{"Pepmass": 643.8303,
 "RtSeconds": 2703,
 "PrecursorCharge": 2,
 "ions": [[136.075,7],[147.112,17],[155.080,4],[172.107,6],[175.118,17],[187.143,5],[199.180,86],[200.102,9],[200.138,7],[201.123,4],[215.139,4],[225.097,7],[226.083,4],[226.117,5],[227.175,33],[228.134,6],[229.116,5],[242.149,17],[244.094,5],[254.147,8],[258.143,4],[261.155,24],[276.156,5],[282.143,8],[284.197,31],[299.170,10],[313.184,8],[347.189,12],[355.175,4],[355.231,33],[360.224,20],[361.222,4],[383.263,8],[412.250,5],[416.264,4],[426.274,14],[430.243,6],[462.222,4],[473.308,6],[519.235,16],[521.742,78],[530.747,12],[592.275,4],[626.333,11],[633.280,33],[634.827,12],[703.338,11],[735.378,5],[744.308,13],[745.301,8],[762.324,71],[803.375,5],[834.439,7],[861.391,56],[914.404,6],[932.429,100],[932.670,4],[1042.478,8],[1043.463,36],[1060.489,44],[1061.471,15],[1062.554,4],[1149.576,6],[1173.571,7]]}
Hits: {"LLQAVENGDAEK": 0.99}
Molecular formula: C54H91N15O21
Share of listed intensity explained: 74%
Residues whose order the peaks leave open: none
Interpreted peaks: y1 (147.112) | y2 (276.156) | y3 (347.189) | y4 (462.222) | y5 (519.235) | y6 (633.280) | y7 (762.324) | y8 (861.391) | y9 (932.429) | y10 (1060.489) | y10^2 (530.747) | y11 (1173.571) | b2 (227.175) | b3 (355.231) | b4 (426.274) | y2-H2O (258.143) | y7-H2O (744.308) | y7-NH3 (745.301) | y10-H2O (1042.478) | y10-NH3 (1043.463) | y10-H2O^2 (521.742) | a2 (199.180) | prec-H2O^2 (634.827) | internal-QA-CO (172.107) | internal-QA (200.102) | internal-VE-CO (201.123) | internal-EN-H2O (226.083) | internal-VE (229.116) | internal-LQ (242.149) | internal-EN (244.094) | internal-QAV (299.170) | internal-LQA (313.184)

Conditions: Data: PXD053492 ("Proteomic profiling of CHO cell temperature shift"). Sample: Cricetulus griseus. Protein digestion was performed with trypsin. Acquisition: HCD on Orbitrap Eclipse.